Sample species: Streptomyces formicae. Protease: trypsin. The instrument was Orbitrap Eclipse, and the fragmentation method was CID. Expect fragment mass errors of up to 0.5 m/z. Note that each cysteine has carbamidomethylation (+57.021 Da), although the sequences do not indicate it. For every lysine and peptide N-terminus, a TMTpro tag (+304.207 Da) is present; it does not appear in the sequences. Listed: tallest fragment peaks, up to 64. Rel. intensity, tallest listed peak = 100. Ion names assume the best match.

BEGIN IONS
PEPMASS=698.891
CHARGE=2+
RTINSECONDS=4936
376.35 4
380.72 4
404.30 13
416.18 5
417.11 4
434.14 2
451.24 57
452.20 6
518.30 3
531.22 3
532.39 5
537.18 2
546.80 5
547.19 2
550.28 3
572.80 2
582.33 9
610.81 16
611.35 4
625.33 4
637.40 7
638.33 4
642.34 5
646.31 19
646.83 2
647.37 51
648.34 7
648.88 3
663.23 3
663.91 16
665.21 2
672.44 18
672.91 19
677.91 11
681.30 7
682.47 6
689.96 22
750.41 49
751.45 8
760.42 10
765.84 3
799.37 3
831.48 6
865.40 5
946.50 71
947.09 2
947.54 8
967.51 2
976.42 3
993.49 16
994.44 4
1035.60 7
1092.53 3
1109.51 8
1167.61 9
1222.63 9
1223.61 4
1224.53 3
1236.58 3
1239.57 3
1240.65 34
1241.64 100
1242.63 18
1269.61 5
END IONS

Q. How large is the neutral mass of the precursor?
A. 1395.767 Da, calculated as (m/z − 1.00728) × 2.

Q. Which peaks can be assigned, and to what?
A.
- 376.35: a1
- 404.30: b1
- 434.14: y3-NH3
- 451.24: y3
- 452.20: y3 iso1
- 532.39: b2
- 637.40: y5
- 638.33: y5 iso1
- 647.37: b3
- 648.34: b3 iso1
- 689.96: parent-H2O^2
- 750.41: y6
- 751.45: y6 iso1
- 760.42: b4
- 831.48: b5
- 865.40: y7
- 946.50: b6
- 976.42: y8-NH3
- 993.49: y8
- 994.44: y8 iso1
- 1092.53: b7-NH3
- 1109.51: b7
- 1222.63: b8
- 1223.61: b8 iso1

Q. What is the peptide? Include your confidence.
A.
* VQDLADYLR [99%]

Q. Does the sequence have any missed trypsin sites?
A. No.

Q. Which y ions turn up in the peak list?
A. y3, y5, y6, y7 and y8.

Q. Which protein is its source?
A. Carrier domain-containing protein (KY5_0025c, A0A291Q0L5), residues 73 to 81.